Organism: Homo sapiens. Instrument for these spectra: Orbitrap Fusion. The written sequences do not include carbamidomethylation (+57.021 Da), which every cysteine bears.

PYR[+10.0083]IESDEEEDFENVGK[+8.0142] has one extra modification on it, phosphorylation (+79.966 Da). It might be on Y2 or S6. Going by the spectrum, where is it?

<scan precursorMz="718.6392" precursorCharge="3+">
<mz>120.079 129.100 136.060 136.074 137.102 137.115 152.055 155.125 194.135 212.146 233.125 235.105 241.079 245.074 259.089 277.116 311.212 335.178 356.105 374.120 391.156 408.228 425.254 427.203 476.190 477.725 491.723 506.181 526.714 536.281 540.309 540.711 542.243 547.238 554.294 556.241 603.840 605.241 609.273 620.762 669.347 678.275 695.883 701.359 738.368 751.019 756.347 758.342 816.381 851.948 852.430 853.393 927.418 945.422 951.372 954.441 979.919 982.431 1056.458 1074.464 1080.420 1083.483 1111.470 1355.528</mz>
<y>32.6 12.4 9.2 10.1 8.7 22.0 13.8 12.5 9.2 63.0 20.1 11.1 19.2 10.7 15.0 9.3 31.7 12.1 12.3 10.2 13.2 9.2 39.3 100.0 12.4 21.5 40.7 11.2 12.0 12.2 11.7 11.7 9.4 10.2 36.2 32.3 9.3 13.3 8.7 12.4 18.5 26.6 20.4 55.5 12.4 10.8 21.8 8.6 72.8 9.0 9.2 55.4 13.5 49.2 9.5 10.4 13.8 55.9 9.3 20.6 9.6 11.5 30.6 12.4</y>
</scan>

On the basis of b5^2 at 335.178, b4 at 540.309 and b5 at 669.347, the site that fits is S6, not Y2. PYR[+10.0083]IES[+79.9663]DEEEDFENVGK[+8.0142], modified at S6.

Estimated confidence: very strong, 99%
What each peak is: imm F (120.079), imm Y (136.074), y1-18 (137.115), y1 (155.125), y2-18 (194.135), y2 (212.146), a2 (233.125), int(EE-18) (241.079), int(DE) (245.074), int(EE) (259.089), int(FE) (277.116), y3 (311.212), b5^2 (335.178), int(DEE-18) (356.105), int(DEE) (374.120), int(FEN) (391.156), y4-17 (408.228), y4 (425.254), b7-98^2 (427.203), b7^2 (476.190), b8-98^2 (491.723), int(DFEN) (506.181), y5-18 (536.281), b4 (540.309), b8^2 (540.711), y5 (554.294), b9-98^2 (556.241), b10-98^2 (620.762), b5 (669.347), b11-98^2 (678.275), y6 (701.359), b6-98 (738.368), y7 (816.381), b7-98 (853.393), y8-18 (927.418), y8 (945.422), b7 (951.372), y16-98^2 (979.919), b8-98 (982.431), y9-18 (1056.458), y9 (1074.464), b8 (1080.420), b9-98 (1111.470)